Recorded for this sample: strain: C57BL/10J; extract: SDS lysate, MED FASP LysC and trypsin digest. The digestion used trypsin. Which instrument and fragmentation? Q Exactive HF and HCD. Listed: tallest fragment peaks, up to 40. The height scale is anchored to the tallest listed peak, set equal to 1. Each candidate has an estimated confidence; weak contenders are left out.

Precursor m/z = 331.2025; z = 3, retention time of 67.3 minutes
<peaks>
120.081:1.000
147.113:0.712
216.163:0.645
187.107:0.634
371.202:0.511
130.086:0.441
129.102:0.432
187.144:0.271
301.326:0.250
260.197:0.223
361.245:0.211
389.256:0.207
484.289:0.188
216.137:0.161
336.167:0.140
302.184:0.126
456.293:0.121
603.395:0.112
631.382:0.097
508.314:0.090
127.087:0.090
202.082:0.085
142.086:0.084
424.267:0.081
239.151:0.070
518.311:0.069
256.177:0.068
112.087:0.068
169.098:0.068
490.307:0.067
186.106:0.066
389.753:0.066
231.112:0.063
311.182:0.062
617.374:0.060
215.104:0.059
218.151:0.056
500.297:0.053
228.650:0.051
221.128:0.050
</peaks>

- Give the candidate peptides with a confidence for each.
  #1 DVRIFTLK (prob. 99%)

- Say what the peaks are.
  {"120.081": "imm F", "147.113": "y1", "187.107": "a2", "371.202": "b3", "130.086": "y1-NH3", "129.102": "y1-H2O", "260.197": "y2", "361.245": "y3", "389.256": "y6++", "484.289": "b4", "456.293": "a4", "603.395": "y5-H2O", "508.314": "y4", "518.311": "int(RIFT)", "256.177": "int(VR)", "112.087": "imm R-NH3", "490.307": "y4-H2O", "186.106": "b3++", "215.104": "b2"}

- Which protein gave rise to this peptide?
  Nucleoporin SEH1 (Seh1l, Q8R2U0), residues 244 to 251.

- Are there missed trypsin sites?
  The enzyme failed to cut after R3, giving a count of 1.

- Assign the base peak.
  The signal at m/z 120.081 is annotated imm F: the immonium ion of phenylalanine.

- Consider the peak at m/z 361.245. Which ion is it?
  What appears at m/z 361.245 is y3, namely the last 3 residues (TLK), charge 1+.